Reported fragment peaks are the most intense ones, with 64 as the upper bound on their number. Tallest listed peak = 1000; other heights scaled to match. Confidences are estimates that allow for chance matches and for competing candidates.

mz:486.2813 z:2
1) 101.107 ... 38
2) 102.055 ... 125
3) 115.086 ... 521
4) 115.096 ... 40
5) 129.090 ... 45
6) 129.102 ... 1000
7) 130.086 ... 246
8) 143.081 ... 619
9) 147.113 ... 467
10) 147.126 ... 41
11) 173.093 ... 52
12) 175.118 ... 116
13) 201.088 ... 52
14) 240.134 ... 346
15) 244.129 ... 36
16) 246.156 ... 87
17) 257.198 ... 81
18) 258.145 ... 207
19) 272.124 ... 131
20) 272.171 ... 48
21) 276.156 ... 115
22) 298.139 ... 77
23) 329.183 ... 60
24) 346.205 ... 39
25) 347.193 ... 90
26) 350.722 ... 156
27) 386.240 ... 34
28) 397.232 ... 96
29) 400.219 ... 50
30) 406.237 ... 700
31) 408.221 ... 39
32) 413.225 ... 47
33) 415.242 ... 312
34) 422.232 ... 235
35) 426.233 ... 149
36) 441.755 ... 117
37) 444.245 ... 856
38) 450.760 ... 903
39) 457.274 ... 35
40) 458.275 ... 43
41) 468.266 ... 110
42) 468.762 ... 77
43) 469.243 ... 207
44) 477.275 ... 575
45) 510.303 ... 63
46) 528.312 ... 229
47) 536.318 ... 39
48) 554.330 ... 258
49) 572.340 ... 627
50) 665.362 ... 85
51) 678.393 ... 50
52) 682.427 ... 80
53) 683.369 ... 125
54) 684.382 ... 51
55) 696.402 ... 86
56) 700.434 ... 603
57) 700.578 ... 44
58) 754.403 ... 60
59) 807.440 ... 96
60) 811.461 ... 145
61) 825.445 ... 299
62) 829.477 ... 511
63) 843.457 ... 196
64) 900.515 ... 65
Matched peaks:
147.113: y1 +K
276.156: y2 +E
347.193: y3 +A
444.245: y4 +P
572.340: y5 +K
700.434: y6 +K
350.722: y6^2
829.477: y7 +E
415.242: y7^2
900.515: y8 +A
450.760: y8^2
143.081: b2 +AA
272.124: b3 +E
400.219: b4 +K
528.312: b5 +K
696.402: b7 +PA
825.445: b8 +E
413.225: b8^2
129.102: y1-H2O
130.086: y1-NH3
258.145: y2-H2O
329.183: y3-H2O
426.233: y4-H2O
554.330: y5-H2O
682.427: y6-H2O
811.461: y7-H2O
406.237: y7-H2O^2
441.755: y8-H2O^2
510.303: b5-H2O
678.393: b7-H2O
807.440: b8-H2O
115.086: a2
244.129: a3
477.275: parent-H2O^2
173.093: internal-AE-CO
201.088: internal-AE
257.198: internal-KK
298.139: internal-PAE
386.240: internal-EKK
457.274: internal-AEKK
101.107: imm(K)
102.055: imm(E)
Sequence: AAEKKPAEK - 99%
Elemental formula: C42H74N12O14 | Mass error: +3.4 ppm | Intensity explained: 83% | Protein: RNA polymerase sigma factor SigA (sigA, B2UM02) | Protein positions: 109-117 | Species: Akkermansia muciniphila | Observed mass: 970.548 Da | Order not shown by the fragments: none

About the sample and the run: The biological source of the sample is Akkermansia muciniphila ATCC BAA-835. Recorded for this sample: strain: MucT (ATCC BAA-835); material: cells; medium: basal medium; treatment: vehicle control; time: 12 h. Peptides were generated by digestion with trypsin. Fragmentation: HCD; instrument: Orbitrap Exploris 480.